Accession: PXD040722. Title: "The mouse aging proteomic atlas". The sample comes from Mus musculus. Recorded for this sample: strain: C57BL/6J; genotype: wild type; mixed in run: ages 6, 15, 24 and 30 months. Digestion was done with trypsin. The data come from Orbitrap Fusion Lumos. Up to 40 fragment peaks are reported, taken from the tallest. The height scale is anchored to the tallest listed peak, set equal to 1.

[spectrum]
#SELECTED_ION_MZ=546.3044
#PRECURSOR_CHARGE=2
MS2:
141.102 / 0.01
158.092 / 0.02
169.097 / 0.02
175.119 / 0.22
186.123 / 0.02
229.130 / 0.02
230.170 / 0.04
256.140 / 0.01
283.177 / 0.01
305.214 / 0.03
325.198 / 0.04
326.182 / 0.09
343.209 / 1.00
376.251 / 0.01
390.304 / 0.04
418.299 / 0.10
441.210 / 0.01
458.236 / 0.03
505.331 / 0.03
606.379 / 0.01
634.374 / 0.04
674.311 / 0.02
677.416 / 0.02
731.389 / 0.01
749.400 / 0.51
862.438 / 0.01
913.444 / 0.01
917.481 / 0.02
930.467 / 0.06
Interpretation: (+304.21)-ISEDPAR
Estimated probability: 98%
Not ruled out: none in contention
Chemical formula: C40[13C]7H79N11[15N]2O16; Calculated mass: 1090.5943 Da; Precursor error: -0.1 ppm; Explained intensity: 92%; Cleavages seen: 5 of 6; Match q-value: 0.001; Source protein: Ryanodine receptor 1 (Ryr1, E9PZQ0); Location: 2387-2393; Organism: Mus musculus; Observed mass: 1090.594 Da
What each peak is:
175.119: y_1
343.209: y_3
458.236: y_4
674.311: y_6
418.299: b_1
505.331: b_2
634.374: b_3
749.400: b_4
158.092: y_1-NH3
229.130: y_2-NH3
325.198: y_3-H2O
326.182: y_3-NH3
441.210: y_4-NH3
731.389: b_4-H2O
390.304: a_1
606.379: a_3
141.102: PA-CO internal
169.097: PA internal
305.214: tag ion